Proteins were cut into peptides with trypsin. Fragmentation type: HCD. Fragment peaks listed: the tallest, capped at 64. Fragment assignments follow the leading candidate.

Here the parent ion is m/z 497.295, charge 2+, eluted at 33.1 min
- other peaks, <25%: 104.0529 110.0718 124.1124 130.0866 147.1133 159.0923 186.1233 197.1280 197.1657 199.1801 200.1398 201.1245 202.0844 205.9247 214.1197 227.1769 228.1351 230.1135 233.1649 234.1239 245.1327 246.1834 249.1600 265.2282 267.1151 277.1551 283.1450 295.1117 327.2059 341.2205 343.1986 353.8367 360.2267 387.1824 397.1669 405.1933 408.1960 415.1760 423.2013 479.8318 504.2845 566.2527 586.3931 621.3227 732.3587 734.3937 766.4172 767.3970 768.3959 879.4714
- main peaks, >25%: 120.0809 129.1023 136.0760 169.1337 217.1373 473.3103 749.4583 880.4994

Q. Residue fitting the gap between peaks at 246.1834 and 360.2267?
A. The residue matching the gap of 114.0433 is asparagine (N), residue mass 114.0429.

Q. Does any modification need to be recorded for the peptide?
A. The answer is no.

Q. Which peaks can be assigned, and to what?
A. M immonium at 104.0529 | y1-H2O at 129.1023 | y1-NH3 at 130.0866 | Y immonium at 136.0760 | y1 at 147.1133 | internal-NV-CO at 186.1233 | internal-LL-CO at 199.1801 | internal-LN-CO at 200.1398 | internal-NV at 214.1197 | a2 at 217.1373 | internal-LL at 227.1769 | internal-LN at 228.1351 | b2 at 245.1327 | y2 at 246.1834 | internal-YL-CO at 249.1600 | internal-MY-CO at 267.1151 | internal-YL at 277.1551 | internal-MY at 295.1117 | internal-LNV at 327.2059 | internal-LLN at 341.2205 | y3-NH3 at 343.1986 | y3 at 360.2267 | b3 at 408.1960 | y4 at 473.3103 | internal-YLLN at 504.2845 | y5 at 586.3931 | y6 at 749.4583 | y7 at 880.4994

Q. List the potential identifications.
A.
- IMYLLNVK	very strong, 99%

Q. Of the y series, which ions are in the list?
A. y1, y2, y3, y4, y5, y6 and y7.

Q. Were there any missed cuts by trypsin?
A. No missed sites.